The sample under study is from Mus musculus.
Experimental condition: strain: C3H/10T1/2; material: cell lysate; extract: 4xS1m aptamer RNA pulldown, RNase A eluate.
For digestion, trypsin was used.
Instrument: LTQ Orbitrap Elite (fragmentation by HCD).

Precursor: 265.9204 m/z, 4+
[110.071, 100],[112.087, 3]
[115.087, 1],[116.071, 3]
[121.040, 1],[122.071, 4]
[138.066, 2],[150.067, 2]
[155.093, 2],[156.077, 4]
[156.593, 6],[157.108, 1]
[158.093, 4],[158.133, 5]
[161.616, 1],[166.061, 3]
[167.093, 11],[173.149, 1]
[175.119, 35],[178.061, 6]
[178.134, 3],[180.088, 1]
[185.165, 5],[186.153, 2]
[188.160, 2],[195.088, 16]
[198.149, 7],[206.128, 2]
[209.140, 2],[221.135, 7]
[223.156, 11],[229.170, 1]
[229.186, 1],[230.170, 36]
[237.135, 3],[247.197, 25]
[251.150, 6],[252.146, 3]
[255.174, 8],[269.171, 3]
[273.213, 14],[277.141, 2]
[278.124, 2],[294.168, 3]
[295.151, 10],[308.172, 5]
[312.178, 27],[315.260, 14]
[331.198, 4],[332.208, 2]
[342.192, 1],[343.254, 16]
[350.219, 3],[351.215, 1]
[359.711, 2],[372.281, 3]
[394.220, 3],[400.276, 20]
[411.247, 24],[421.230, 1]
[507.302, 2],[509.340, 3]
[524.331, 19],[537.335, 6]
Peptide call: [+229.1629]-LGHLVHR (confidence 99%)
Mods: a TMT 6/10/11-plex tag on the N-terminus
Calculated monoisotopic mass: 1059.6504 Da
Error: +1.9 ppm
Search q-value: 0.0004
Species: Mus musculus
Peak assignments:
175.119	y1+
312.178	y2+
156.593	y2++
411.247	y3+
206.128	y3++
524.331	y4+
331.198	y5++
221.135	y5+++
359.711	y6++
343.254	b1+
400.276	b2+
537.335	b3+
269.171	b3++
157.108	y1-H2O+
158.093	y1-NH3+
294.168	y2-H2O+
295.151	y2-NH3+
394.220	y3-NH3+
507.302	y4-NH3+
315.260	a1+
372.281	a2+
509.340	a3+
167.093	int. GH-CO
195.088	int. GH
209.140	int. VH-CO
223.156	int. HL-CO
237.135	int. VH
251.150	int. HL
308.172	int. GHL
350.219	int. HLV
110.071	immonium H
112.087	immonium R-NH3
230.170	tag ion